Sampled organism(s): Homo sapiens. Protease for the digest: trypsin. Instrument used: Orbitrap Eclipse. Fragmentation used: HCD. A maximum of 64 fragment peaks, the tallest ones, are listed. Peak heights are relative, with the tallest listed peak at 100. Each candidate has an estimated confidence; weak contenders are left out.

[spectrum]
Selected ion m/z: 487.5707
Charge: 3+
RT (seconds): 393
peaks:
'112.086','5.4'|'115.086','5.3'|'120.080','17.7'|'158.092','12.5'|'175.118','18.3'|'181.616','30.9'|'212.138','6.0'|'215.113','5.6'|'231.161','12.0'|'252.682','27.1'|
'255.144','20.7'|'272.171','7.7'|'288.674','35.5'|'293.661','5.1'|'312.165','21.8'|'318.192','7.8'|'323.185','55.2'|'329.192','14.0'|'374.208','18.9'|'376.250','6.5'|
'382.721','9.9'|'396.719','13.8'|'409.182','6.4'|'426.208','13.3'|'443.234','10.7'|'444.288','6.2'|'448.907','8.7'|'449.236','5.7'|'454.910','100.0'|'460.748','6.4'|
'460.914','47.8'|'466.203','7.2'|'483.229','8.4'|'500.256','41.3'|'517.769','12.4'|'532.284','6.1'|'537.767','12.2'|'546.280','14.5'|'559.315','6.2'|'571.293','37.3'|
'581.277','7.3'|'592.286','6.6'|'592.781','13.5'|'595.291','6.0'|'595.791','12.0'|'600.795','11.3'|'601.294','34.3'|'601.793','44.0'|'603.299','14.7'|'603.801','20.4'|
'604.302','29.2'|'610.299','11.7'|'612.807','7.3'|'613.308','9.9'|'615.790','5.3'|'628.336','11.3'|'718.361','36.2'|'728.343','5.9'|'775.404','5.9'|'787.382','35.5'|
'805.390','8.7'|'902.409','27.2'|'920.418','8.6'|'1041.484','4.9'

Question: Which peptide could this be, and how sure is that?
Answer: [TMTpro]-RDS[Phospho]FAGNGPR (0.99)

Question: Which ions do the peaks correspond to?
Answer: imm R-NH3 (112.086) | imm F (120.080) | y1-NH3 (158.092) | y1 (175.118) | b1(2+) (231.161) | y2-NH3 (255.144) | y2 (272.171) | b2(2+) (288.674) | y3-NH3 (312.165) | b3-H3PO4(2+) (323.185) | y3 (329.192) | b4-H3PO4(2+) (396.719) | y4-NH3 (426.208) | y4 (443.234) | p-H3PO4(3+) (454.910) | b6-H3PO4(2+) (460.748) | y5-NH3 (483.229) | y5 (500.256) | b7-H3PO4(2+) (517.769) | b8-H3PO4(2+) (546.280) | b2-NH3 (559.315) | y6 (571.293) | y7 (718.361) | y8-H3PO4 (787.382) | y9-H3PO4 (902.409)

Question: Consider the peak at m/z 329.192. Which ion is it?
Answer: m/z 329.192 is identified as y3, representing the last 3 residues (GPR), charge 1+.

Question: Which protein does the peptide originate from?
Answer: Tumor necrosis factor receptor superfamily member 11A (TNFRSF11A, Q9Y6Q6), residues 578 to 587.

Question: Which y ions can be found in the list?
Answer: y1, y2, y3, y4, y5, y6 and y7.